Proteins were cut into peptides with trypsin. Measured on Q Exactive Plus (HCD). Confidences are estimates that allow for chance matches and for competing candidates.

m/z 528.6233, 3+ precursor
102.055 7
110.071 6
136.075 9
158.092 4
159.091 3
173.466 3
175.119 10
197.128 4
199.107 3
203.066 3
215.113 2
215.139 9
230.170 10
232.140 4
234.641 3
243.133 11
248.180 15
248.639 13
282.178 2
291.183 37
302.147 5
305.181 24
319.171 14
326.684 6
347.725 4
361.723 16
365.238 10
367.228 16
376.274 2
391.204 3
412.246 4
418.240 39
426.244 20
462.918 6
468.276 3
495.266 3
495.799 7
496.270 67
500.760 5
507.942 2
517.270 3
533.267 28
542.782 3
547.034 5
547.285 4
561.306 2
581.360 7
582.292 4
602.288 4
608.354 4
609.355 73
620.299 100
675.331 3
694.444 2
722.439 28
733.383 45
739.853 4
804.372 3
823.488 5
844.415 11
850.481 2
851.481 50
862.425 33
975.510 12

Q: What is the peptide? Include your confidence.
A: [TMT6plex]-HEILEISDVSGR
Conf.: 99%
Other contenders: nothing close

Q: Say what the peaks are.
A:
175.119 → y1
232.140 → y2
319.171 → y3
418.240 → y4
533.267 → y5
620.299 → y6
733.383 → y7
862.425 → y8
975.510 → y9
367.228 → b1
496.270 → b2
248.639 → b2²⁺
609.355 → b3
305.181 → b3²⁺
722.439 → b4
361.723 → b4²⁺
851.481 → b5
426.244 → b5²⁺
158.092 → y1-NH3
215.113 → y2-NH3
302.147 → y3-NH3
602.288 → y6-H2O
844.415 → y8-H2O
468.276 → a2
581.360 → a3
694.444 → a4
823.488 → a5
203.066 → int. SD
215.139 → int. EI-CO
243.133 → int. EI
102.055 → E immonium
110.071 → H immonium
230.170 → tag ion